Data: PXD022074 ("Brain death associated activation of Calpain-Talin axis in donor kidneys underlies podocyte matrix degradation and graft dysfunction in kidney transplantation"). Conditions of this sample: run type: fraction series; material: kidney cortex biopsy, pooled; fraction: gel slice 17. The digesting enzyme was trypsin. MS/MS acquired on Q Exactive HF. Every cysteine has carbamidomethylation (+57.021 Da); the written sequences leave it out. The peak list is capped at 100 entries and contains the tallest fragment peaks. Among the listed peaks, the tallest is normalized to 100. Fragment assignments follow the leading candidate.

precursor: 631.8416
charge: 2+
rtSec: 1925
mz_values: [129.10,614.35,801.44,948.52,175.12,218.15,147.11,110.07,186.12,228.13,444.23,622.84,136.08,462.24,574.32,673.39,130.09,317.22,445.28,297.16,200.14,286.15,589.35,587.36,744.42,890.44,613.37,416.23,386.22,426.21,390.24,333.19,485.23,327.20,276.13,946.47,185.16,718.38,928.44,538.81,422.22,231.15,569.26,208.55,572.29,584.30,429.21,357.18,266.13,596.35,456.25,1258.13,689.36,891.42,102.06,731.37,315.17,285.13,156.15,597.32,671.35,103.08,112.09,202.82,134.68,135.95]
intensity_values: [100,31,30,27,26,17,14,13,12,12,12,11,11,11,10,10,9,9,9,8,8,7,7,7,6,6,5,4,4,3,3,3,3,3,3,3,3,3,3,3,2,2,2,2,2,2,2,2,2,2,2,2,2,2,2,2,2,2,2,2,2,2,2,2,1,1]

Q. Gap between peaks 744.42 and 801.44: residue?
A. Difference 57.02, in line with glycine (G) (residue mass 57.02).

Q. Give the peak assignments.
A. a1 at 102.06; y1-H2O at 129.10; y1-NH3 at 130.09; y1 at 147.11; y2-H2O at 200.14; y2 at 218.15; internal GAV at 228.13; internal FGA at 276.13; b3-H2O at 297.16; b3 at 315.17; y3 at 317.22; internal GAVE at 357.18; b9-H2O++ at 429.21; b4-H2O at 444.23; y5 at 445.28; b4 at 462.24; y11++ at 538.81; b6-H2O at 572.29; y6 at 574.32; precursor-H2O++ at 622.84; b7-H2O at 671.35; y7 at 673.39; b7 at 689.36; y8 at 744.42; y9 at 801.44; b10-H2O at 928.44; b10 at 946.47; y10 at 948.52

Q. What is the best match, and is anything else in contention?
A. EGKFGAVEGAVAK
Probability correct: 99%